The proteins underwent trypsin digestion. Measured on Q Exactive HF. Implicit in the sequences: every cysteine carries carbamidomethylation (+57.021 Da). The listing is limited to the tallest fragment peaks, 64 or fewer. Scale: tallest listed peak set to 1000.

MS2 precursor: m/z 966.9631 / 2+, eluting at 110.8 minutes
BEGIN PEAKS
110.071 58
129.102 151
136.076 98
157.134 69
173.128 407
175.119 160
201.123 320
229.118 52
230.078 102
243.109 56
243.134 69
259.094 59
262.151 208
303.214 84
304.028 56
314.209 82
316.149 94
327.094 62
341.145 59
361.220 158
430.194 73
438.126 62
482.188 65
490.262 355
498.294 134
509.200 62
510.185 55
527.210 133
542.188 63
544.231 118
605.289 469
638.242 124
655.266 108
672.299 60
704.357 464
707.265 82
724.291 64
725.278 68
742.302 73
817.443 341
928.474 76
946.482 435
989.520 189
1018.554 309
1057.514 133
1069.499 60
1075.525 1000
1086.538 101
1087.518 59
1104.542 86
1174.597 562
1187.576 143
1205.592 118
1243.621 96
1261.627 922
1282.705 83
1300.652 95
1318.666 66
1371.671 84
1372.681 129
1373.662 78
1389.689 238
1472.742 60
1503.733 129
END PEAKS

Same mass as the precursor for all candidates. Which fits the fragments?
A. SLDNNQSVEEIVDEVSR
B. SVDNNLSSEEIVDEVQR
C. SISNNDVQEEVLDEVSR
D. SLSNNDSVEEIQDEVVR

SLDNNQSVEEIVDEVSR, labeled A. The matched b and y ions number 18 for A, 1 for B, 9 for C and 2 for D.

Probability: 99%
Annotated peaks: 175.119 = y1 | 262.151 = y2 | 361.220 = y3 | 490.262 = y4 | 605.289 = y5 | 704.357 = y6 | 817.443 = y7 | 946.482 = y8 | 1075.525 = y9 | 1174.597 = y10 | 1261.627 = y11 | 1389.689 = y12 | 1503.733 = y13 | 201.123 = b2 | 316.149 = b3 | 430.194 = b4 | 544.231 = b5 | 672.299 = b6 | 928.474 = y8-H2O | 1057.514 = y9-H2O | 1243.621 = y11-H2O | 1371.671 = y12-H2O | 527.210 = b5-NH3 | 655.266 = b6-NH3 | 742.302 = b7-NH3 | 173.128 = a2 | 229.118 = internal LD | 230.078 = internal DN | 243.109 = internal NQ | 243.134 = internal EI | 259.094 = internal EE | 1372.681 = y12-H2O isotope